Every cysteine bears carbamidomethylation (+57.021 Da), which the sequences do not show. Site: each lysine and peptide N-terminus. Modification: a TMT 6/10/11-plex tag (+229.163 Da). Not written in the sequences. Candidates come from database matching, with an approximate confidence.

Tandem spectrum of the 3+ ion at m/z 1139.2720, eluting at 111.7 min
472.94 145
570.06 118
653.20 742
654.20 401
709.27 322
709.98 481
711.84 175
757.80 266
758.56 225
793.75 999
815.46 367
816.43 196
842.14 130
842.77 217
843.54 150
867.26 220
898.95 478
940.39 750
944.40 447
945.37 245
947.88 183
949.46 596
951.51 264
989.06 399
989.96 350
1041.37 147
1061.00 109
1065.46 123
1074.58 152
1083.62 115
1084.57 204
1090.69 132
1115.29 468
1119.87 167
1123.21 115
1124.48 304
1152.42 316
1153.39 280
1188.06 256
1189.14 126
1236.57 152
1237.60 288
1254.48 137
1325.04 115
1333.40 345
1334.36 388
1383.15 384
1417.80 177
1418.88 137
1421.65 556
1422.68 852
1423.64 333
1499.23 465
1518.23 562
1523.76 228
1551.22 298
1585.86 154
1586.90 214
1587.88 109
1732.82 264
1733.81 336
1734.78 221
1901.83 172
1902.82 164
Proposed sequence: IKDEPPPLS[+79.9663]PAPLTPATPSSLDPFFSR, secure
Precursor error: +1.7 ppm; Share of listed intensity explained: 47%; Cleavages seen: 10 of 26; Protein: E3 ubiquitin-protein ligase HUWE1 (HUWE1, Q7Z6Z7); Protein positions: 3911-3937; Organism: Homo sapiens; Precursor neutral mass: 3414.794 Da; Specificity: one end was not made by the enzyme; Residues whose order the peaks leave open: I1-D3, P7-A11, P12-L13, P15-T17, P18-L21, P23-R27
Peak identities: b4²⁺ 472.94; b6²⁺ 570.06; y5 653.20; y5 M+1 654.20; b9-H3PO4²⁺ 709.27; y13²⁺ 711.84; b10-H3PO4²⁺ 757.80; b3 815.46; b3 M+1 816.43; b12-H3PO4²⁺ or b11²⁺ 842.14; y16²⁺ 867.26; b13-H3PO4²⁺ 898.95; b4 944.40; b4 M+1 945.37; b13²⁺ 947.88; b14-H3PO4²⁺ 949.46; b14-H2O²⁺ 989.06; b5 1041.37; b17-H3PO4²⁺ 1083.62; y21-H3PO4²⁺ or y20²⁺ 1090.69; y10 1152.42; y10 M+1 1153.39; y22²⁺ 1188.06; y23²⁺ or y11-NH3 1236.57; b21²⁺ 1325.04; b22-H3PO4²⁺ 1333.40; b9-H3PO4 1417.80; b9-H3PO4 M+1 1418.88; y13 1421.65; b11-H3PO4 1585.86; y16 1732.82; y16 M+1 1733.81

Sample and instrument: Origin (species): Homo sapiens. Sample conditions: strain: HEK293T; material: cells; extract: phosphopeptide enrichment (Fe-NTA); fraction: 1. Proteins were proteolysed with trypsin. Instrument: Orbitrap Fusion Lumos; fragmentation: CID. Fragment m/z values are accurate only to about 0.5.